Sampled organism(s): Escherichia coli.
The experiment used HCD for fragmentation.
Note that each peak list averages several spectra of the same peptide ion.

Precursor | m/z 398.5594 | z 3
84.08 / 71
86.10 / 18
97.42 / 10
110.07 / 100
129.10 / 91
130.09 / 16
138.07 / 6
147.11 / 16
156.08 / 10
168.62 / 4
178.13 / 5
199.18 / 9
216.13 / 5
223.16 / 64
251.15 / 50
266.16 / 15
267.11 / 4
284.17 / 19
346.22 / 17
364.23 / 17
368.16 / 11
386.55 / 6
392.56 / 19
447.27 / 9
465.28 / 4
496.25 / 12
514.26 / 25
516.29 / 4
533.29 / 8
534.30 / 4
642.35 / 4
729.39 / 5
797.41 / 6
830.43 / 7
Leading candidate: HIITSKTEHK
Estimated confidence: firm, 99%
Calculated mass: 1192.6564 Da
Intensity explained: 90%
Cleavages seen: 7 of 9
From protein: Cysteine desulfurase IscS (iscS, P0A6B7)
Organism: Escherichia coli
Order not fixed by the main ion series: H1-I2, T7-E8
Explained peaks:
110.07: immonium H
129.10: y1-H2O+
84.08: immonium K-NH3
223.16: a2+
251.15: b2+
514.26: y4+
392.56: prec-H2O+++
284.17: y2+
86.10: immonium L/I
346.22: b3-H2O+
364.23: b3+
130.09: y1-NH3+
147.11: y1+
266.16: y2-H2O+
496.25: y4-H2O+
368.16: internal TEH
447.27: b4-H2O+
830.43: y7+
216.13: internal SK
729.39: y6+
465.28: b4+
642.35: y5+
267.11: internal EH
534.30: b5-H2O+